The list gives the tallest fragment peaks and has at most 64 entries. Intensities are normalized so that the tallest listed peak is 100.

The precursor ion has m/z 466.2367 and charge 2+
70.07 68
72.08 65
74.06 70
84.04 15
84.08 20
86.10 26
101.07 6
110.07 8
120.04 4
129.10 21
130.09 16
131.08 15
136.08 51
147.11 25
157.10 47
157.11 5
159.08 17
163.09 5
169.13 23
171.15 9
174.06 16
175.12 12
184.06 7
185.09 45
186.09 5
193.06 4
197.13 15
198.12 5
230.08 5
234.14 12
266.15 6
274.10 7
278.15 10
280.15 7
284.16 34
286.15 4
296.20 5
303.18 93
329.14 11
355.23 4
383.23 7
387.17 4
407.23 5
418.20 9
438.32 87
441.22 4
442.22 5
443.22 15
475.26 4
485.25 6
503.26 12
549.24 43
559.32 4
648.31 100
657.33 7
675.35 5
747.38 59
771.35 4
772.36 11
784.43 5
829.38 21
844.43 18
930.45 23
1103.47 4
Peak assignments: 70.07 -> immonium P | 72.08 -> immonium V | 84.04 -> immonium Q-NH3 | 101.07 -> immonium Q | 157.10 -> a2 | 157.11 -> y1-H2O | 169.13 -> internal PV-CO | 175.12 -> y1 | 185.09 -> b2 | 197.13 -> internal PV | 266.15 -> b3-H2O | 284.16 -> b3 | 286.15 -> y2-NH3 | 296.20 -> internal PVV | 303.18 -> y2 | 355.23 -> a4 | 383.23 -> b4 | 418.20 -> y3 | 549.24 -> y4 | 648.31 -> y5 | 747.38 -> y6 | 844.43 -> y7
Call: SPVVMDQR (confidence 99%)
PTMs: none | Formula: C38H66N12O13S | Precursor mass error: -0.5 ppm | Matched intensity: 53% | Cleavages seen: 7 of 7 | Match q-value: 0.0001 | From protein: DUF432 domain-containing protein (NVIE_000120, A0A060HBN5) | Position in protein: 114-121 | Measured neutral mass: 930.459 Da

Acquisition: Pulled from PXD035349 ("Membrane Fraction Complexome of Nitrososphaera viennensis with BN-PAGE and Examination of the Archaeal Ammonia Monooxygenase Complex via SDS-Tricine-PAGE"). In terms of species, the sample is from Nitrososphaera viennensis EN76. Conditions of this sample: strain: EN76; material: membrane fraction; medium: freshwater medium with ammonium chloride and pyruvate; setting: continuous bioreactor culture; extract: n-dodecyl-beta-D-maltoside solubilised membrane proteins, gel bands. Digestion enzyme: trypsin. What were the spectra measured on? Q Exactive HF. Multiply charged fragments may be listed at their singly charged m/z, since the data were charge-deconvoluted.